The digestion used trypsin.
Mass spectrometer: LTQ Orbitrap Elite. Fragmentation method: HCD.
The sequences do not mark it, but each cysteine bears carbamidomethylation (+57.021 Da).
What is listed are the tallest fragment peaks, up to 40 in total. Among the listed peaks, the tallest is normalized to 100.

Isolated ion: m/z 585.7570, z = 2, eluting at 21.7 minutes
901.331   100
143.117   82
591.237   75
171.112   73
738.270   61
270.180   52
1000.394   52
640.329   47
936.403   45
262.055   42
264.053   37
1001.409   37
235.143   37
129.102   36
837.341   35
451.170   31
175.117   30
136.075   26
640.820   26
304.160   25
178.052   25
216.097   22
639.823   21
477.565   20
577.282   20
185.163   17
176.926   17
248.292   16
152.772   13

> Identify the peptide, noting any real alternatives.
* AVVYM(ox)GDDER | 99%

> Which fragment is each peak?
  175.117 y1
  304.160 y2
  591.237 y5
  738.270 y6
  901.331 y7
  451.170 y7^2
  1000.394 y8
  171.112 b2
  270.180 b3
  936.403 y8-CH4SO
  143.117 a2
  136.075 imm Y

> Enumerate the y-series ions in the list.
y1, y2, y5, y6, y7 and y8.